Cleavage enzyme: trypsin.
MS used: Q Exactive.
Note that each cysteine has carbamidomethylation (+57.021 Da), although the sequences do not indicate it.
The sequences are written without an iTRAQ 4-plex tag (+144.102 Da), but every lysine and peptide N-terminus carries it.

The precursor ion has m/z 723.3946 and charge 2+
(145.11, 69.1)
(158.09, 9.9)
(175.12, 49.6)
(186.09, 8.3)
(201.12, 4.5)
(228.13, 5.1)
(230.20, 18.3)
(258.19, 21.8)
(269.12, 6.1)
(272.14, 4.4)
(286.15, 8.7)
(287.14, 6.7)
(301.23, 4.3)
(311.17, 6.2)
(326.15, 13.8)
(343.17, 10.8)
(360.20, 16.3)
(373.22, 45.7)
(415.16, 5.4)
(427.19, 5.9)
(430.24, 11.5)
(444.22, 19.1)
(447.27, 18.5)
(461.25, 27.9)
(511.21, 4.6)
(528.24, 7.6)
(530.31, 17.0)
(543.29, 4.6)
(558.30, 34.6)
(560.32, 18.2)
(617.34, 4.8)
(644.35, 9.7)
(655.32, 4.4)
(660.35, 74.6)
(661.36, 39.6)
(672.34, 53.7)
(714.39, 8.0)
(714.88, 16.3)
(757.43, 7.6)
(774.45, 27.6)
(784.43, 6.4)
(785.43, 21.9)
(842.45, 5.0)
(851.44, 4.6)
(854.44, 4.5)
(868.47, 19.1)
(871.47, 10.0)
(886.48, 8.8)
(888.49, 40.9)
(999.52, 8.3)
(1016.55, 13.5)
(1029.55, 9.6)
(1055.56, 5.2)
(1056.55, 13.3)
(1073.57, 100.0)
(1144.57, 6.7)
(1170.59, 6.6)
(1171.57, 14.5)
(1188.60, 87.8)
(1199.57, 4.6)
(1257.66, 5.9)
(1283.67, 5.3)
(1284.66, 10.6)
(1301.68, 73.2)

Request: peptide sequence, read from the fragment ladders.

Precursor m/z 723.3946, charge 2+, neutral mass 1444.775 Da.

Take water plus a proton (19.018) as the start and read the y series from the C-terminus:
y1 175.12: +156.10 = R
y3 360.20: +185.08 = a gap that may be A + N, or G + Q (this step gives no order)
y4 461.25: +101.05 = T
y5 560.32: +99.07 = V
y6 661.36: +101.04 = T
y7 774.45: +113.09 = L/I
y8 888.49: +114.04 = N
y9 1016.55: +128.06 = Q
y10 1073.57: +57.02 = G
y11 1188.60: +115.03 = D
From the last y ion to the intact peptide (MH+): 257.18 = L/I with the terminal +144.10

b series, N-terminal end first, starting from the mass of a proton (1.007):
b1 258.19: +257.18 = L/I with the terminal +144.10
b2 373.22: +115.03 = D
b3 430.24: +57.02 = G
b4 558.30: +128.06 = Q
b5 672.34: +114.04 = N
b6 785.43: +113.09 = L/I
b7 886.48: +101.05 = T

The steps fix LDGQNLTVT<185.08>R, where a mass stands for residues that they leave open. Mass does not tell L from I, so L stands for either.

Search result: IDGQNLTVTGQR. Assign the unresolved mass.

185.08: GQ, 185.080 by calculation
The peptide's calculated mass is 1444.776 Da.

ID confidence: 99%
Identified fragments: 145.11 [tag ion], 158.09 [y1-NH3], 175.12 [y1], 186.09 [internal GQ], 201.12 [internal TV], 228.13 [internal NL], 230.20 [a1], 258.19 [b1], 269.12 [internal TGQ-H2O], 286.15 [y2-NH3], 287.14 [internal TGQ], 343.17 [y3-NH3], 360.20 [y3], 373.22 [b2], 415.16 [internal DGQN], 430.24 [b3], 444.22 [y4-NH3], 461.25 [y4], 530.31 [a4], 543.29 [y5-NH3], 558.30 [b4], 560.32 [y5], 644.35 [a5], 655.32 [b5-NH3], 661.36 [y6], 672.34 [b5], 714.39 [p-H2O++], 714.88 [p-NH3++], 757.43 [a6], 774.45 [y7], 785.43 [b6], 868.47 [b7-H2O], 871.47 [y8-NH3], 886.48 [b7], 888.49 [y8], 999.52 [y9-NH3], 1016.55 [y9], 1055.56 [y10-H2O], 1056.55 [y10-NH3], 1073.57 [y10], 1170.59 [y11-H2O], 1171.57 [y11-NH3], 1188.60 [y11]